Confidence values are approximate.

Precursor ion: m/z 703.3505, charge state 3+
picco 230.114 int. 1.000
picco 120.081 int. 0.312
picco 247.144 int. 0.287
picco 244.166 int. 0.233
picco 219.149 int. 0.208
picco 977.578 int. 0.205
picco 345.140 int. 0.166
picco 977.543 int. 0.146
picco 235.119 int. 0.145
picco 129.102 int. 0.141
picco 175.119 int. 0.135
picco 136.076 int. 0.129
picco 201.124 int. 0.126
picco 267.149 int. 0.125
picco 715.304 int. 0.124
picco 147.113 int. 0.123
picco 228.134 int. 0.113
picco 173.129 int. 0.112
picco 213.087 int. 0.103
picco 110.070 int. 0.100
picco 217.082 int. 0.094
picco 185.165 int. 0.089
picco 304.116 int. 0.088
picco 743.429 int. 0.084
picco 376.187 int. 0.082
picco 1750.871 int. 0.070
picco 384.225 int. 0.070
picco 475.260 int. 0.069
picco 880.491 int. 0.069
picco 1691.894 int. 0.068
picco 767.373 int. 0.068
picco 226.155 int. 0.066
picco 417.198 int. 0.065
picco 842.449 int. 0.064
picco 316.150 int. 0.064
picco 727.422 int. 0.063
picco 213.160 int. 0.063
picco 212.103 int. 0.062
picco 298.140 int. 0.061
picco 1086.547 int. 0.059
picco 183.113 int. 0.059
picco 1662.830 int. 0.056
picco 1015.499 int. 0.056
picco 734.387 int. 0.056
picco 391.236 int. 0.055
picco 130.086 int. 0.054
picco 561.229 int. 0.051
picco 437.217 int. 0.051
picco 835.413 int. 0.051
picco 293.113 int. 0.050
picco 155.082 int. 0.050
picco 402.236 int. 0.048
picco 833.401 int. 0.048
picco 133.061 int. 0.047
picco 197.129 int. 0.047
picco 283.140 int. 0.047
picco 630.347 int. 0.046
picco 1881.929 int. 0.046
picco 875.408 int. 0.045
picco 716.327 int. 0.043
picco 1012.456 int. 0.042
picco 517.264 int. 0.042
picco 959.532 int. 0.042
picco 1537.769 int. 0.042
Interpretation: ISDTPGPNAYDPHLLDGTPK [50%]; else ISDTPGPNAYDPHLIDGTPK [50%]
Observed mass: 2107.030 Da
Peak identities under the best match:
147.113  y1
244.166  y2
402.236  y4
517.264  y5
630.347  y6
743.429  y7
880.491  y8
977.543  y9
1537.769  y14
201.124  b2
316.150  b3
417.198  b4
129.102  y1-H2O
130.086  y1-NH3
226.155  y2-H2O
384.225  y4-H2O
959.532  y9-H2O
183.113  b2-H2O
298.140  b3-H2O
173.129  a2
283.140  int. PNA
304.116  int. SDT
437.217  int. PGPNA
561.229  int. PNAYD
110.070  immonium H
136.076  immonium Y

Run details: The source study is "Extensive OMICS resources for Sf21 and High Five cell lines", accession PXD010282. The study's record names Spodoptera frugiperda and Trichoplusia ni. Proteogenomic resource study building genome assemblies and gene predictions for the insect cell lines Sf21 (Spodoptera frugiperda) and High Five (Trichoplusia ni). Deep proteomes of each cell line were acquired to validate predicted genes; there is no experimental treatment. Experimental condition: strain: Sf21; material: cells; extract: tryptic peptides, high pH reversed-phase prefractionated; method: MaxQuant Andromeda peak list, HCD FTMS. enzyme=trypsin. These are deconvoluted peaks, so an ion of higher charge, the precursor included, can appear at its 1+ m/z.